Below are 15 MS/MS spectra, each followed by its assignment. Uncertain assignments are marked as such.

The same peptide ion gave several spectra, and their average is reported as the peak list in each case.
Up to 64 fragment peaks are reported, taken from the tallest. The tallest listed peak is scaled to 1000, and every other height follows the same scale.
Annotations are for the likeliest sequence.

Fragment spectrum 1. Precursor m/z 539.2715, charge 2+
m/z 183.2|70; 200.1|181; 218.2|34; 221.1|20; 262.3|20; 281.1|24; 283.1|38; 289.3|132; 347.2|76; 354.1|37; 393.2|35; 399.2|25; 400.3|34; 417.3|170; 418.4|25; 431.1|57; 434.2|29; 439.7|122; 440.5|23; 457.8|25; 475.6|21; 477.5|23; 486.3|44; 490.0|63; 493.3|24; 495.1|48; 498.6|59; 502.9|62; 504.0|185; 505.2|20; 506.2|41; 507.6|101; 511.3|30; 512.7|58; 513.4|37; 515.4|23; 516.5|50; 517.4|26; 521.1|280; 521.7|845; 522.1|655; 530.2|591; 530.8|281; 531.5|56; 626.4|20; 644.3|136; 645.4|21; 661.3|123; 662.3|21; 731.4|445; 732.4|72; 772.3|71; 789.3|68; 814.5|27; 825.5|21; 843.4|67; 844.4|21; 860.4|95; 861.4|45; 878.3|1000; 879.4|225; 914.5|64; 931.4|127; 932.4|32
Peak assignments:
- 218.2: y2 +AK
- 289.3: y3 +A
- 417.3: y4 +Q
- 731.4: y7 +SNI
- 878.3: y8 +M[Oxidation]
- 439.7: y8(2+)
- 504.0: y9(2+) +Q
- 200.1: b2 +AQ
- 347.2: b3 +M[Oxidation]
- 434.2: b4 +S
- 661.3: b6 +NI
- 789.3: b7 +Q
- 860.4: b8 +A
- 931.4: b9 +A
- 399.2: y4-18
- 400.3: y4-17
- 513.4: y5-17
- 183.2: b2-17
- 772.3: b7-17
- 843.4: b8-17
- 914.5: b9-17
- 644.3: y6 or b6-17
- 418.4: y4 iso1
- 662.3: b6 iso1
- 732.4: y7 iso1
- 844.4: b8-17 iso1
- 879.4: y8 iso1
- 932.4: b9 iso1
Possible peptides:
- AQM[Oxidation]SNIQAAK [99%]

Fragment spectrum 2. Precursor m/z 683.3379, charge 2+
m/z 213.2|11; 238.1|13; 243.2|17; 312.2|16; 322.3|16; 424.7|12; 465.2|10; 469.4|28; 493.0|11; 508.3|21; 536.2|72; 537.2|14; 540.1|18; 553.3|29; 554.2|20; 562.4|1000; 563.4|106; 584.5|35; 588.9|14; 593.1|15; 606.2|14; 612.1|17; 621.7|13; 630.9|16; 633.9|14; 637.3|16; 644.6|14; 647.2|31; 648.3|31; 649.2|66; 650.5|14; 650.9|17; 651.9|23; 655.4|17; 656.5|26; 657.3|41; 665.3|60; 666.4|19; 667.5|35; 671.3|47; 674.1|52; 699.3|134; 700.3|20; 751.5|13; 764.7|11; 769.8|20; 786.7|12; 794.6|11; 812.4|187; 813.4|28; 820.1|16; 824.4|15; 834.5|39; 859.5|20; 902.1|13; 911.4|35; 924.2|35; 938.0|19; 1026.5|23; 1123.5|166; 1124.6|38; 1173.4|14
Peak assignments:
- 469.4: y3 +FFR
- 584.5: y4 +D
- 699.3: y5 +D
- 812.4: y6 +I
- 911.4: y7 +V
- 1123.5: y9 +PD
- 562.4: y9(2+)
- 667.5: b6
- 553.3: y9-18(2+)
- 536.2: b5-18
- 537.2: b5-18 iso1
- 700.3: y5 iso1
- 813.4: y6 iso1
- 1124.6: y9 iso1
Possible peptides:
- EIPDVIDDFFR [99%]

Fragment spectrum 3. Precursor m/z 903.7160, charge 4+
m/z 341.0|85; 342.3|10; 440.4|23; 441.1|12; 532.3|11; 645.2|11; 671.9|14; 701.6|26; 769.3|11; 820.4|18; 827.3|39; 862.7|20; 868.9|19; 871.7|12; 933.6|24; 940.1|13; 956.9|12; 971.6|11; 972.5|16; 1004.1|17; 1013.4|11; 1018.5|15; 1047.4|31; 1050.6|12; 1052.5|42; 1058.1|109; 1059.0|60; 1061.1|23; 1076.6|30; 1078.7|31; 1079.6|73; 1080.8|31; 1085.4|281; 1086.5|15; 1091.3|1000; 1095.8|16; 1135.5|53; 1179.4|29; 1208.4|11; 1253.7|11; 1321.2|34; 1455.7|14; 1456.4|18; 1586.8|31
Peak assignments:
- 341.0: y3 +PPK
- 827.3: y8
- 1078.7: b19(2+)
- 1135.5: b20(2+) +L
- 1321.2: b24(2+)
- 1586.8: b30(2+)
- 1058.1: b30(3+)
- 1091.3: b31(3+) +V
- 1085.4: b31-18(3+)
Possible peptides:
- DTSYVVM[Oxidation]PLFHVHGLLC[Carbamidomethyl]GLLSTLASGGC[Carbamidomethyl]AVVPPK [60%]

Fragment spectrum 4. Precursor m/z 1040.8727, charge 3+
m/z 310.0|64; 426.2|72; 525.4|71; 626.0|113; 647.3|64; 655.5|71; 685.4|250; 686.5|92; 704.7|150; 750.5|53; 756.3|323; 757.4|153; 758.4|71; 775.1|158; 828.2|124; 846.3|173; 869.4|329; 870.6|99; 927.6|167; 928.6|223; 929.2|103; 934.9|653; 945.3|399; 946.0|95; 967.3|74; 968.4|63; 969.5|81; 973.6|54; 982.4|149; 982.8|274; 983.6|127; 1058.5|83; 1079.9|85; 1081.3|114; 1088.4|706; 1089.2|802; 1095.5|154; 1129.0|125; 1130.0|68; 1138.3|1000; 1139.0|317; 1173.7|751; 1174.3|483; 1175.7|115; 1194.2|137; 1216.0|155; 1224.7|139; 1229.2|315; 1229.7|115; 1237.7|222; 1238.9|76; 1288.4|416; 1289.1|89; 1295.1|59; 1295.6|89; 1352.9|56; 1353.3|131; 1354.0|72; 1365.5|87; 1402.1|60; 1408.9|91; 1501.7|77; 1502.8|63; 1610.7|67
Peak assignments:
- 426.2: y3 +NHR
- 525.4: y4 +V
- 685.4: y5 +C[Carbamidomethyl]
- 756.3: y6 +A
- 869.4: y7 +L
- 982.4: y8 +I
- 1095.5: y9 +I
- 1224.7: y10 +E
- 1295.6: y11 +A
- 1408.9: y12 +L
- 1610.7: y14 +SD
- 1088.4: y19(2+)
- 1138.3: y20(2+) +V
- 1173.7: y21(2+) +A
- 1237.7: y22(2+) +Q
- 1288.4: y23(2+) +T
- 1352.9: y24(2+) +E
- 934.9: y25(3+) +P
- 647.3: b6
- 775.1: b7 +Q
- 846.3: b8 +A
- 945.3: b9 +V
- 1058.5: b10 +L
- 828.2: b8-18
- 686.5: y5 iso1
- 757.4: y6 iso1
Possible peptides:
- FGDPETQAVLPLLESDLAEIILAC[Carbamidomethyl]VNHR [99%]

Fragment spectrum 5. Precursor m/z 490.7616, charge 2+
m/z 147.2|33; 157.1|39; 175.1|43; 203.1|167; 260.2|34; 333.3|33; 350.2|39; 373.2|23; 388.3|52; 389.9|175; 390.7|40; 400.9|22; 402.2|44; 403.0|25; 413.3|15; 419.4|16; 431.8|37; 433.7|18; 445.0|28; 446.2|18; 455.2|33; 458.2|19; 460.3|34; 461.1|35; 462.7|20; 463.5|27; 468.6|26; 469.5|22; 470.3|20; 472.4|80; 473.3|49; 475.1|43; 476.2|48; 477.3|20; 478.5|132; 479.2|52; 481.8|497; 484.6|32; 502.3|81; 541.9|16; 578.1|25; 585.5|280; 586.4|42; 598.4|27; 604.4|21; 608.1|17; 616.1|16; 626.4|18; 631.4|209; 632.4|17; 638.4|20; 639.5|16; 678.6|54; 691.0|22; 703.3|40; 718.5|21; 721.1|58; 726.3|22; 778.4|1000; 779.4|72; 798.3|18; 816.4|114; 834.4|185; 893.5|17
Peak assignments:
- 147.2: y1 +K
- 260.2: y2 +L
- 631.4: y5 +QSR
- 778.4: y6 +F
- 389.9: y6(2+)
- 203.1: b2 +DS
- 350.2: b3 +F
- 478.5: b4 +Q
- 834.4: b7 +SRL
- 460.3: b4-18
- 461.1: b4-17
- 703.3: b6-18
- 816.4: b7-18
- 175.1: a2
- 481.8: precursor-18(2+)
- 632.4: y5 iso1
- 779.4: y6 iso1
Possible peptides:
- DSFQSRLK [98%]

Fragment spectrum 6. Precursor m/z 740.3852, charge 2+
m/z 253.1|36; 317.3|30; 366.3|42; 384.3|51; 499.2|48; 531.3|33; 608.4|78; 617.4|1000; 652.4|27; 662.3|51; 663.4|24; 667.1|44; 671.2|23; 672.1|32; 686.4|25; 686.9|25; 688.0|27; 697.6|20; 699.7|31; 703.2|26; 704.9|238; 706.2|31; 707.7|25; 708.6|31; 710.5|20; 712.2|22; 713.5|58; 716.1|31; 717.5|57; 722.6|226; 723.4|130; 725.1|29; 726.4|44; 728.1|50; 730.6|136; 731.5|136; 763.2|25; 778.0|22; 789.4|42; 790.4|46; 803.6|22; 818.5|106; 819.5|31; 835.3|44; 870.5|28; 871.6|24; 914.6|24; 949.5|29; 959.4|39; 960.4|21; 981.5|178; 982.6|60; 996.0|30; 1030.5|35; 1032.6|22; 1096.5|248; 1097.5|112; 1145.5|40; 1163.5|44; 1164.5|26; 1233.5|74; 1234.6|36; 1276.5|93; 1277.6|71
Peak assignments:
- 317.3: y3 +IGK
- 531.3: y5 +TL
- 717.5: y6 +W
- 818.5: y7 +T
- 981.5: y8 +Y
- 1096.5: y9 +D
- 1233.5: y10 +H
- 617.4: y10(2+)
- 384.3: b3 +FVH
- 499.2: b4 +D
- 662.3: b5 +Y
- 949.5: b7 +TW
- 1163.5: b9 +TL
- 1276.5: b10 +I
- 366.3: b3-18
- 1145.5: b9-18
- 663.4: b5 iso1
- 819.5: y7 iso1
- 982.6: y8 iso1
- 1097.5: y9 iso1
- 1164.5: b9 iso1
- 1234.6: y10 iso1
- 1277.6: b10 iso1
Possible peptides:
- FVHDYTWTLIGK [99%]

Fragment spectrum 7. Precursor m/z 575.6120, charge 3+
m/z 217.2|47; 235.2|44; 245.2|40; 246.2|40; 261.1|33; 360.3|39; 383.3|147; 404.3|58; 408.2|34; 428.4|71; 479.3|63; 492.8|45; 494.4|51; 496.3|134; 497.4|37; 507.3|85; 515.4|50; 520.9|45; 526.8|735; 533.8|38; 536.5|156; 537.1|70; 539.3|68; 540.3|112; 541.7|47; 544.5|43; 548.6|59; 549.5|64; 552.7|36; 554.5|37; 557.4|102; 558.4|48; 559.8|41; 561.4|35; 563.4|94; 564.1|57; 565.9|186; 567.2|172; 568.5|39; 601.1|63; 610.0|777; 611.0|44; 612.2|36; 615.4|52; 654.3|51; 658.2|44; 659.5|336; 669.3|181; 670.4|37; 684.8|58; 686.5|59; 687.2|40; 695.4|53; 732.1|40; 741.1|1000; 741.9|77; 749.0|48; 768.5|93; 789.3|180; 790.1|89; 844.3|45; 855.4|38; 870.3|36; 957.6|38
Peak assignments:
- 383.3: y3 +HAR
- 496.3: y4 +I
- 567.2: y5 +A
- 695.4: y6 +Q
- 855.4: y7 +C[Carbamidomethyl]
- 428.4: y7(2+)
- 492.8: y8(2+) +E
- 536.5: y9(2+) +S
- 610.0: y10(2+) +F
- 659.5: y11(2+) +V
- 741.1: y12(2+) +Y
- 789.3: y13(2+) +P
- 526.8: y13(3+)
- 245.2: b2 +FP
- 408.2: b3 +Y
- 507.3: b4 +V
- 654.3: b5 +F
- 870.3: b7 +SE
- 217.2: a2
- 497.4: y4 iso1
Possible peptides:
- FPYVFSEC[Carbamidomethyl]QAIHAR [99%]

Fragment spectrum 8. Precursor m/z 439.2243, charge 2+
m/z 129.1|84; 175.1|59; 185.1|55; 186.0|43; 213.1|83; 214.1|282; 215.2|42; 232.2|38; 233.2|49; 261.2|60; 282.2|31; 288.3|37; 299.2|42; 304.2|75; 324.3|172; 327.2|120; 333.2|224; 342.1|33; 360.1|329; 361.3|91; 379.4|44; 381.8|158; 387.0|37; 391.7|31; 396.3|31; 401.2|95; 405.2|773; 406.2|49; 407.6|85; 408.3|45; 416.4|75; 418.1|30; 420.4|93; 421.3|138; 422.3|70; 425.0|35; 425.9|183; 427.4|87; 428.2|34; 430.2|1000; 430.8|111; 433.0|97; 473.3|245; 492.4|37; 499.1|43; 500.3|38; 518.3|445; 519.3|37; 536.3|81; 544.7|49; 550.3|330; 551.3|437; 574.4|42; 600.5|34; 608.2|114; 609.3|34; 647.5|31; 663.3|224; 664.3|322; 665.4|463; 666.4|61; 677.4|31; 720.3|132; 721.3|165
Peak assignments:
- 175.1: y1 +R
- 304.2: y2 +E
- 405.2: y3 +T
- 518.3: y4 +L
- 665.4: y5 +F
- 333.2: y5(2+)
- 381.8: y6(2+) +P
- 213.1: b2 +DP
- 360.1: b3 +F
- 473.3: b4 +L
- 574.4: b5 +T
- 324.3: y5-18(2+)
- 342.1: b3-18
- 185.1: a2
- 430.2: precursor-18(2+)
- 361.3: b3 iso1
- 406.2: y3 iso1
- 519.3: y4 iso1
- 666.4: y5 iso1
Possible peptides:
- DPFLTER [99%]

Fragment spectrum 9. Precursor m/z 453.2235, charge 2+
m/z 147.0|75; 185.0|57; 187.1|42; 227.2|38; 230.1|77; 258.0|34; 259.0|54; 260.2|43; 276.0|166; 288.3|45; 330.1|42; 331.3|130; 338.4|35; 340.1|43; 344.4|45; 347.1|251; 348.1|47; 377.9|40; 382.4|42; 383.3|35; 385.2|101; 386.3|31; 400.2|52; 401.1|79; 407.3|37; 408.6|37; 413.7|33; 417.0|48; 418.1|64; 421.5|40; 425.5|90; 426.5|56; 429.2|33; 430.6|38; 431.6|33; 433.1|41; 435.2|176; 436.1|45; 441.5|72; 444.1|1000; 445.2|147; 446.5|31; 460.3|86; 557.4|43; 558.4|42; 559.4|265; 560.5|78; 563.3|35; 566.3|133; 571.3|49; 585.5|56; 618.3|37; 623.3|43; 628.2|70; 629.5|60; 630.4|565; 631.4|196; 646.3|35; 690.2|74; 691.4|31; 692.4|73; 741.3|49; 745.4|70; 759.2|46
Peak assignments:
- 260.2: y2 +IK
- 331.3: y3 +A
- 460.3: y4 +E
- 559.4: y5 +V
- 630.4: y6 +A
- 745.4: y7 +D
- 276.0: b2 +C[Carbamidomethyl]D
- 347.1: b3 +A
- 646.3: b6 +VEA
- 258.0: b2-18
- 628.2: b6-18
- 741.3: b7-18
- 444.1: precursor-18(2+)
- 560.5: y5 iso1
- 631.4: y6 iso1
Possible peptides:
- C[Carbamidomethyl]DAVEAIK [99%]

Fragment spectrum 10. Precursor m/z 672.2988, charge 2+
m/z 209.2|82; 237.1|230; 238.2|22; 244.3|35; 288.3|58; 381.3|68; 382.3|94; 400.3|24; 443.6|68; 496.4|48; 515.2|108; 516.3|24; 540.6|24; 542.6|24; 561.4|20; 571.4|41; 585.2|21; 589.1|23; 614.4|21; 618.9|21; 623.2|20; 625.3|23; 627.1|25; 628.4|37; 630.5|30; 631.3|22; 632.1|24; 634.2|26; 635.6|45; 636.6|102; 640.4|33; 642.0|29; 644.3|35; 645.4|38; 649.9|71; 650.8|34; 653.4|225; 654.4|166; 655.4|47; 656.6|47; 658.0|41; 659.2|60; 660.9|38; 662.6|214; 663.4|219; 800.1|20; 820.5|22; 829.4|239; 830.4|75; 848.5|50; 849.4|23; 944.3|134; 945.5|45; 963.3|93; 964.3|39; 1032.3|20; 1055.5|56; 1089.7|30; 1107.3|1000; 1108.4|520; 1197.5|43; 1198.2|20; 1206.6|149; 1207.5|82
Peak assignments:
- 381.3: y3 +SFK
- 496.4: y4 +D
- 625.3: y5 +E
- 829.4: y7 +FG
- 944.3: y8 +D
- 1107.3: y9 +Y
- 1206.6: y10 +V
- 237.1: b2 +HV
- 400.3: b3 +Y
- 515.2: b4 +D
- 848.5: b7 +FGE
- 963.3: b8 +D
- 1197.5: b10 +SF
- 382.3: b3-18
- 644.3: b5-18
- 1032.3: b9-18
- 209.2: a2
- 663.4: precursor-18(2+)
- 516.3: b4 iso1
- 849.4: b7 iso1
- 964.3: b8 iso1
- 1108.4: y9 iso1
- 1207.5: y10 iso1
Possible peptides:
- HVYDFGEDSFK [99%]

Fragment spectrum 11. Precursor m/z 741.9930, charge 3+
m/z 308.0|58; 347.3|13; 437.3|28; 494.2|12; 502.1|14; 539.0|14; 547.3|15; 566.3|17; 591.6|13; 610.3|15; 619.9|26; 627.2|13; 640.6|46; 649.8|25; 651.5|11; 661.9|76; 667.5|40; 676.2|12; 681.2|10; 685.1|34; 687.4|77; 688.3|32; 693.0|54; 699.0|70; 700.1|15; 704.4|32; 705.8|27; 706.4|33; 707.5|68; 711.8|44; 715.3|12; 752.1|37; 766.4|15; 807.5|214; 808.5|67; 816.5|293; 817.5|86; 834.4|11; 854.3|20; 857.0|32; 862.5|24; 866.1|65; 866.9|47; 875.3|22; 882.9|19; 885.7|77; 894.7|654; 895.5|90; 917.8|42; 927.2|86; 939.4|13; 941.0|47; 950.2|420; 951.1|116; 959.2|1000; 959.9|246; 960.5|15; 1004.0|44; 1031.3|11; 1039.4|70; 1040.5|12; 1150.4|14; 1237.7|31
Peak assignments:
- 875.3: y8
- 1237.7: y11 +SM[Oxidation]Q
- 752.1: y14(2+) +AGH
- 816.5: y15(2+) +E
- 866.1: y16(2+) +V
- 894.7: y17(2+) +G
- 959.2: y18(2+) +E
- 308.0: b2 +FC[Carbamidomethyl]
- 437.3: b3 +E
- 1004.0: b18(2+)
- 807.5: y15-18(2+)
- 950.2: y18-18(2+)
Possible peptides:
- FC[Carbamidomethyl]EGVEAGHSM[Oxidation]QGTQEEIAK [98%]

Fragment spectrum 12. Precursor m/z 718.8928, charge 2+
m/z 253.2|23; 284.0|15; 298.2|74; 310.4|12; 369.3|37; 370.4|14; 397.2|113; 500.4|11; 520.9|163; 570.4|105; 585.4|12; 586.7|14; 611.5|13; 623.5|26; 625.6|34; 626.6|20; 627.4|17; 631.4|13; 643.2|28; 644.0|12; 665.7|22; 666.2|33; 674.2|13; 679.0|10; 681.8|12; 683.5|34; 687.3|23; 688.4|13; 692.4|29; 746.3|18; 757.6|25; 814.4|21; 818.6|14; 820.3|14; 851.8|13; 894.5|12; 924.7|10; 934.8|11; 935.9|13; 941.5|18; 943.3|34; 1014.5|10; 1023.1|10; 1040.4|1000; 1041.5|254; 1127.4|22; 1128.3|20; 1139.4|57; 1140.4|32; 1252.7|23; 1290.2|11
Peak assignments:
- 814.4: y7
- 943.3: y8 +E
- 1040.4: y9 +P
- 520.9: y9(2+)
- 1139.4: y10 +V
- 570.4: y10(2+)
- 1252.7: y11 +I
- 298.2: b3 +AII
- 397.2: b4 +V
- 623.5: b6 +PE
- 1127.4: b11
- 369.3: a4
- 1041.5: y9 iso1
- 1140.4: y10 iso1
Possible peptides:
- AIIVPEGGNYIYK [99%]

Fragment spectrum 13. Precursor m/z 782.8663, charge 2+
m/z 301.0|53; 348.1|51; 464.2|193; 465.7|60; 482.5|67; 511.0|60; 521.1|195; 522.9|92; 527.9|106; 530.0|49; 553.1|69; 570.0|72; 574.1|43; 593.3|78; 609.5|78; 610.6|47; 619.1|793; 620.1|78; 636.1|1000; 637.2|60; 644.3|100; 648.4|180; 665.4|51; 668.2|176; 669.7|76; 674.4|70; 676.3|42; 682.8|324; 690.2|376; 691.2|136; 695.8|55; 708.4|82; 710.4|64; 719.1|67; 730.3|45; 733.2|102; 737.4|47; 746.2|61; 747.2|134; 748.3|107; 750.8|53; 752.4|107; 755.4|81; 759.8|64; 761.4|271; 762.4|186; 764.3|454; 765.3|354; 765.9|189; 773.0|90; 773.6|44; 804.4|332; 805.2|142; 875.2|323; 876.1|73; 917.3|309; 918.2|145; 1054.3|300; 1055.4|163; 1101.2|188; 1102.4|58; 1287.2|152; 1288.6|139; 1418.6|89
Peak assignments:
- 464.2: y3 +WMK
- 593.3: y4 +E
- 690.2: y5 +P
- 804.4: y6 +N
- 917.3: y7 +L
- 1054.3: y8 +H
- 527.9: y8(2+)
- 682.8: y10(2+) +FY
- 747.2: y11(2+) +E
- 348.1: b3 +AEF
- 511.0: b4 +Y
- 648.4: b5 +H
- 761.4: b6 +L
- 875.2: b7 +N
- 1101.2: b9 +PE
- 644.3: b10(2+) +W
- 1418.6: b11 +M
- 733.2: a6
- 691.2: y5 iso1
- 876.1: b7 iso1
- 918.2: y7 iso1
- 1055.4: y8 iso1
Possible peptides:
- AEFYHLNPEWMK [99%]

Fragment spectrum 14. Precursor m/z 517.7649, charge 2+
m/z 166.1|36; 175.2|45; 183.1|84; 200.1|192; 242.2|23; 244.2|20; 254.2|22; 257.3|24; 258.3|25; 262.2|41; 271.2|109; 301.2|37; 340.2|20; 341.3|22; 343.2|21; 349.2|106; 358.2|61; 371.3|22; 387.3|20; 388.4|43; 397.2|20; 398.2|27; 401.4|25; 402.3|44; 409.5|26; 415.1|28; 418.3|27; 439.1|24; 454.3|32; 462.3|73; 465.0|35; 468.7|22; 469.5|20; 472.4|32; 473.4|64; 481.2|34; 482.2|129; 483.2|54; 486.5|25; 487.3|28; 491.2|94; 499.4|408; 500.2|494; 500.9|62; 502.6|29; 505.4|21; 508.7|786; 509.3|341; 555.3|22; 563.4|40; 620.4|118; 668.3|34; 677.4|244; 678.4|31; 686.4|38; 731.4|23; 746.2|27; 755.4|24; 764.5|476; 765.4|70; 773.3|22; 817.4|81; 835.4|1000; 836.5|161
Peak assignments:
- 175.2: y1 +R
- 262.2: y2 +S
- 349.2: y3 +S
- 462.3: y4 +L
- 563.4: y5 +T
- 620.4: y6 +G
- 677.4: y7 +G
- 764.5: y8 +S
- 835.4: y9 +A
- 482.2: y10(2+) +Q
- 200.1: b2 +AQ
- 271.2: b3 +A
- 358.2: b4 +S
- 686.4: b8
- 244.2: y2-18
- 817.4: y9-18
- 183.1: b2-17
- 254.2: b3-17
- 340.2: b4-18
- 397.2: b5-18
- 398.2: b5-17
- 454.3: b6-18
- 555.3: b7-18
- 668.3: b8-18
- 755.4: b9-18
- 508.7: precursor-18(2+)
- 678.4: y7 iso1
- 765.4: y8 iso1
- 836.5: y9 iso1
Possible peptides:
- AQASGGTLSSR [99%]

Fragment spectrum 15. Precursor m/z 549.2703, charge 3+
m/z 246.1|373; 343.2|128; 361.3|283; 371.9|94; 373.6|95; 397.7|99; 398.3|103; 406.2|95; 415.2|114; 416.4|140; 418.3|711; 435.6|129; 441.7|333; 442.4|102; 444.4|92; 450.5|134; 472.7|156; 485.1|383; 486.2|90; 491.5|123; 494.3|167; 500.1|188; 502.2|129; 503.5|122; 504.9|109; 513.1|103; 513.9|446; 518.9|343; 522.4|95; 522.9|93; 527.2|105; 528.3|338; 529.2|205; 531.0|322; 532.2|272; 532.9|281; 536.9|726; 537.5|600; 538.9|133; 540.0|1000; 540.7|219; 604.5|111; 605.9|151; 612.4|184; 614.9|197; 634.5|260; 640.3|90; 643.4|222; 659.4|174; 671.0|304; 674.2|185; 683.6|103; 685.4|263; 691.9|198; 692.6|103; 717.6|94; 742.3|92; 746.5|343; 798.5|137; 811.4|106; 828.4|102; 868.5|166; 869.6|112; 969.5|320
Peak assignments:
- 246.1: y2 +AR
- 361.3: y3 +D
- 418.3: y4 +G
- 659.4: y6 +LQ
- 746.5: y7 +S
- 685.4: b6
- 415.2: b8(2+) +GS
- 494.3: b10(2+) +AS
- 614.9: b12(2+) +LQ
- 969.5: b10-18
- 343.2: b3-18 or y3-18
- 634.5: b13-18(2+) or y13-18(2+)
- 643.4: y13(2+) or b13(2+)
Possible peptides:
- C[Carbamidomethyl]TVPNIGSASLQGDAR [99%]

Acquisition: The sample originates from Schizosaccharomyces pombe. MS/MS fragmentation: CID. Fragments were measured at unit resolution, so match them within 0.5 m/z.